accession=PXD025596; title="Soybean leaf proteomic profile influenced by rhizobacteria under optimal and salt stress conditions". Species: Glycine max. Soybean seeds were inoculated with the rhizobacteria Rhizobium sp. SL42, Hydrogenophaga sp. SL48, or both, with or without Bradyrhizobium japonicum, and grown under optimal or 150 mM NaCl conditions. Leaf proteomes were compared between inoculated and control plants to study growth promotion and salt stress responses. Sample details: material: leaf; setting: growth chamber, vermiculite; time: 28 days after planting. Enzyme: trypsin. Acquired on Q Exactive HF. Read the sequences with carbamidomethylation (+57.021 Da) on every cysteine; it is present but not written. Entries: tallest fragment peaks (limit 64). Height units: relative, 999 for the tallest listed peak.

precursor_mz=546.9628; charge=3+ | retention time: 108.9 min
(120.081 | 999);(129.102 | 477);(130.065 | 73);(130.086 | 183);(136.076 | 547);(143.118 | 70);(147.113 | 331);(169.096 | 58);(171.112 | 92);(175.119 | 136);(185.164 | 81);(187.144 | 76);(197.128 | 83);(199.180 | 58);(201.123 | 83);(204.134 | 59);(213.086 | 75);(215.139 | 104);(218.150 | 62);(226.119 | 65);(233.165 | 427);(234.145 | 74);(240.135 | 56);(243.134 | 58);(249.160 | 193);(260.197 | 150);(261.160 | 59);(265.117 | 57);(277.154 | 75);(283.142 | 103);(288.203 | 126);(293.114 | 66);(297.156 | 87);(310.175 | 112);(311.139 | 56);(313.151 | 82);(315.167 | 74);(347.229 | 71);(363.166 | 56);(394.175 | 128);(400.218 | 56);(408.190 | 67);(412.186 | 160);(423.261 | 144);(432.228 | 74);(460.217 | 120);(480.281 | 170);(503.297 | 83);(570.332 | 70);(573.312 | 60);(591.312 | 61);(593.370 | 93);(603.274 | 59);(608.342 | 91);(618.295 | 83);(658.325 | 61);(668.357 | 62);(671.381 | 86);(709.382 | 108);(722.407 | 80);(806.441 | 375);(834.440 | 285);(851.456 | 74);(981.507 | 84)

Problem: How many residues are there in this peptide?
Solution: It has 15 residues.

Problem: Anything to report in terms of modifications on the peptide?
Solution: No, nothing to report.

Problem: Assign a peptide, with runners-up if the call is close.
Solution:
1. LYEGGVTLPTNFLSK [0.99]

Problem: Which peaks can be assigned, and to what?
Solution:
120.081  immonium F
129.102  y1-H2O
130.086  y1-NH3
136.076  immonium Y
147.113  y1
234.145  y2
249.160  a2
277.154  b2
313.151  int PTN
315.167  int GGVT
347.229  y3
363.166  int TNF
460.217  int PTNF
591.312  y5-NH3
608.342  y5
709.382  y6
806.441  y7
Looks chimeric with: LFYTFYLK/2 at m/z 547.80, with y2 260.197, b2 261.160, y3 423.261, y4 570.332, y5 671.381, y6 834.440, y7 981.507